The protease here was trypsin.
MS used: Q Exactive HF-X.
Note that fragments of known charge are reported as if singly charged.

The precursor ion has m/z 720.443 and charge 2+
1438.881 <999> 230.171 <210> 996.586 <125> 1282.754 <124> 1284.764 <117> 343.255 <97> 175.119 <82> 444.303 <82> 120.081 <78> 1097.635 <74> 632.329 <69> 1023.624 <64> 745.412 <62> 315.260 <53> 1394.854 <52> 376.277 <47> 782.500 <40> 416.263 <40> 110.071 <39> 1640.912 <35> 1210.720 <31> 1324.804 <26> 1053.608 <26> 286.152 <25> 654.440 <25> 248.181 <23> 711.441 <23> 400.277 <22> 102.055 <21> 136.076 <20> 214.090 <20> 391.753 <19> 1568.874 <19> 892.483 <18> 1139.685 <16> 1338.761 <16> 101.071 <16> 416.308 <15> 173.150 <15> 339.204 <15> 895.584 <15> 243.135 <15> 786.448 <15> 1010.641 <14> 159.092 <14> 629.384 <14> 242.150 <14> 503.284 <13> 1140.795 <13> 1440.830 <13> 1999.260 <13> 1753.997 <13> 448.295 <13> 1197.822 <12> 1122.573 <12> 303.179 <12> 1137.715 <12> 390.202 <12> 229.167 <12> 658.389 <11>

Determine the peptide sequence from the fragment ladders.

The 2+ precursor ion, m/z 720.443, has neutral mass 1438.871 Da.

y ions, from the C-terminus, starting at water plus a proton (19.018):
y1 175.119: +156.101 = R
y2 303.179: +128.060 = Q
y3 416.263: +113.084 = L/I
y5 658.389: +242.126 = a gap (could be E + L/I, in either order)
y6 786.448: +128.059 = Q
y8 996.586: +210.138 = a gap (could be L/I + P, in either order)
y9 1097.635: +101.049 = T
Going from the last y ion to the whole peptide (MH+): 342.24 = L/I with the terminal +229.16

b ions: N-terminus first, starting mass one proton (1.007):
b1 343.255: +342.248 = L/I with the terminal +229.16
b2 444.303: +101.048 = T
b4 654.440: +210.137 = a gap (could be L/I + P, in either order)
b5 782.500: +128.060 = Q
b6 895.584: +113.084 = L/I
b8 1137.715: +242.131 = a gap (could be E + L/I, in either order)
From the last b ion to the whole peptide (MH+ - H2O): 284.15 = a gap (could be Q + R, in either order)

Joining the ladders at b 895.584 and y 416.263: 129.04 = E

That gives (+229.16)-LT(210.137 Da)QLELQR; these steps do not settle the rest. L = Leu or Ile.

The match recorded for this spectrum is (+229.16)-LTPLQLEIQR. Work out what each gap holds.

210.137: PL, 210.137 by calculation
Calculated mass 1438.871 Da; observed 1438.871 Da.

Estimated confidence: 99%
Peaks accounted for: y1 (175.119); y2 (303.179); y3 (416.263); y5 (658.389); y6 (786.448); y8 (996.586); y9 (1097.635); b1 (343.255); b2 (444.303); b4 (654.440); b5 (782.500); b6 (895.584); b8 (1137.715); y2-NH3 (286.152); a1 (315.260); a2 (416.308); precursor-H2O++ (711.441); internal-PLQ (339.204); immonium Q (101.071); immonium E (102.055); whole tag (230.171)